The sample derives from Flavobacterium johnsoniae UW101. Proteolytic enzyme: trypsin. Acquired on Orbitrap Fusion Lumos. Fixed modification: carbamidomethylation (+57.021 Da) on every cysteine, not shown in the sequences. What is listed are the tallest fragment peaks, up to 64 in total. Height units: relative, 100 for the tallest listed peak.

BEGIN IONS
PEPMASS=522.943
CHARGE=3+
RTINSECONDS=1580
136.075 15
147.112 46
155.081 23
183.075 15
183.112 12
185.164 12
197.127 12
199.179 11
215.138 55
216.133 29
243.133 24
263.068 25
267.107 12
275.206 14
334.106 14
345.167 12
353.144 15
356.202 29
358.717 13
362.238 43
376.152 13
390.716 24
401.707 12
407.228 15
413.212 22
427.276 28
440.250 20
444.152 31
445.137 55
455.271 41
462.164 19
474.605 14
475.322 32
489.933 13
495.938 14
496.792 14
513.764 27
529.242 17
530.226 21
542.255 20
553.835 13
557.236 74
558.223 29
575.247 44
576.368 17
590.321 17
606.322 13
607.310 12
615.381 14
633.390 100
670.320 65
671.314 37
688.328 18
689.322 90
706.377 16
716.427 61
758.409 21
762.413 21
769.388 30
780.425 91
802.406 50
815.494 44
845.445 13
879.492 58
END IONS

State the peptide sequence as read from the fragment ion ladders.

Neutral mass 1565.807 Da (precursor m/z 522.943, 3+).

The y ions, taken from the C-terminus, build up from water plus a proton (19.018):
y1 147.112: +128.094 = K
y2 275.206: +128.094 = K
y3 362.238: +87.032 = S
y4 475.322: +113.084 = L/I
y5 576.368: +101.046 = T
y6 633.390: +57.022 = G
y7 780.425: +147.035 = M(+15.99)
y8 879.492: +99.067 = V
Beyond the last y ion, up to the whole peptide (MH+): 687.32 = a gap of unknown composition

Beginning at a proton (1.007), read the b ions from the N-terminus:
b? 462.164: +461.157 = a gap of unknown composition
b? 575.247: +113.083 = L/I
b? 688.328: +113.081 = L/I

Combined: [461.157]LLVM[Oxidation]GTLSKK. These steps give only the mass of each gap. I and L are not distinguished.

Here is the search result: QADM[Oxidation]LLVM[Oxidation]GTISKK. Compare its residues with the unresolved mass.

- QADM[Oxidation]: calculated 461.158, observed 461.157
Its calculated mass is 1565.816 Da, and the precursor gives 1565.807.

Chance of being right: 99%
What each peak is: 147.112 -> y(1); 183.075 -> b(2)-NH3; 197.127 -> internal TI-H2O; 215.138 -> internal TI; 216.133 -> internal SK; 263.068 -> internal DM[Oxidation]; 275.206 -> y(2); 334.106 -> internal ADM[Oxidation]; 358.717 -> y(7)-CH4SO++; 362.238 -> y(3); 376.152 -> internal DM[Oxidation]L; 390.716 -> y(7)++; 440.250 -> y(8)++; 444.152 -> b(4)-H2O; 445.137 -> b(4)-NH3; 462.164 -> b(4); 475.322 -> y(4); 496.792 -> y(9)++; 557.236 -> b(5)-H2O; 558.223 -> b(5)-NH3; 575.247 -> b(5); 576.368 -> y(5); 615.381 -> y(6)-H2O; 633.390 -> y(6); 670.320 -> b(6)-H2O; 688.328 -> b(6); 716.427 -> y(7)-CH4SO; 762.413 -> y(7)-H2O; 769.388 -> b(7)-H2O; 780.425 -> y(7); 815.494 -> y(8)-CH4SO; 879.492 -> y(8)